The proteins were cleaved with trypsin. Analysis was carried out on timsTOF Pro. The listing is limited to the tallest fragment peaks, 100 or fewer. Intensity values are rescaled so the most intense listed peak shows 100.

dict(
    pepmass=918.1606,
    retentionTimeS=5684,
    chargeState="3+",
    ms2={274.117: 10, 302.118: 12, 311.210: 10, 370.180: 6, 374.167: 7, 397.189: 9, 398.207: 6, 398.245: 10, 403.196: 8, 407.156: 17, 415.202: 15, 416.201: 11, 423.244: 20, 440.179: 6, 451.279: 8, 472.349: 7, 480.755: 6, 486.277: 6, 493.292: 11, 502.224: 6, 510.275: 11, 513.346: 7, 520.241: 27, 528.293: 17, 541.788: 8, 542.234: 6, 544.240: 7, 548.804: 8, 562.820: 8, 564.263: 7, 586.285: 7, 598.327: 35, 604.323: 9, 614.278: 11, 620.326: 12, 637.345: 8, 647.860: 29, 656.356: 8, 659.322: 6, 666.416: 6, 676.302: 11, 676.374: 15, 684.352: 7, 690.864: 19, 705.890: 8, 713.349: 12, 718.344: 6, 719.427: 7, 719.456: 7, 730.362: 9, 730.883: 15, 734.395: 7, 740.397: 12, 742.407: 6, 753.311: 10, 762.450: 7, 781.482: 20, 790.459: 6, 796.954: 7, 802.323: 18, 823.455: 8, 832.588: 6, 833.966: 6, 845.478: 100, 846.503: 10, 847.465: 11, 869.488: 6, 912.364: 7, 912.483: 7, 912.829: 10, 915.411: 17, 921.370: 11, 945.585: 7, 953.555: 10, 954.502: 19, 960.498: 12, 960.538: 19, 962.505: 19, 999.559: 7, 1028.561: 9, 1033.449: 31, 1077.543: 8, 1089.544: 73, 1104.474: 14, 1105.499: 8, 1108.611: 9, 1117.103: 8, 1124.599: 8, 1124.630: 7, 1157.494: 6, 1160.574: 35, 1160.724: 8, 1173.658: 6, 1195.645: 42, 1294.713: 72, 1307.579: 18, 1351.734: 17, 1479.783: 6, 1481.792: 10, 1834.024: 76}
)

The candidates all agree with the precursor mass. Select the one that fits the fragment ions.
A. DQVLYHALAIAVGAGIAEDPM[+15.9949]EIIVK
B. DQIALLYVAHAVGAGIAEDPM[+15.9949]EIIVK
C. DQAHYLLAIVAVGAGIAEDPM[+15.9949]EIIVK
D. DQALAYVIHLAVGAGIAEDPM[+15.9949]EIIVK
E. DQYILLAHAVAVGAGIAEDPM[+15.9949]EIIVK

DQYILLAHAVAVGAGIAEDPM[+15.9949]EIIVK (E). b and y ions with a match: 19 for A, 19 for B, 19 for C, 19 for D and 22 for E.

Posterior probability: 99%
Annotation:
407.16: b3
423.24: y7^2
472.35: y4
480.76: y8^2
502.22: b4-H2O
520.24: b4
598.33: b11^2
637.35: y11^2
647.86: b12^2
676.37: b13^2
740.40: b15^2
781.48: y7-CH4SO
823.46: b17-H2O^2
845.48: y7
912.48: p-NH3^3
954.50: b8
960.50: y8
1089.54: y9
1108.61: y22-NH3^2
1117.10: y22^2
1124.60: b10
1160.57: y10
1173.66: y23^2
1195.65: b11
1294.71: b12
1351.73: b13
1479.78: b15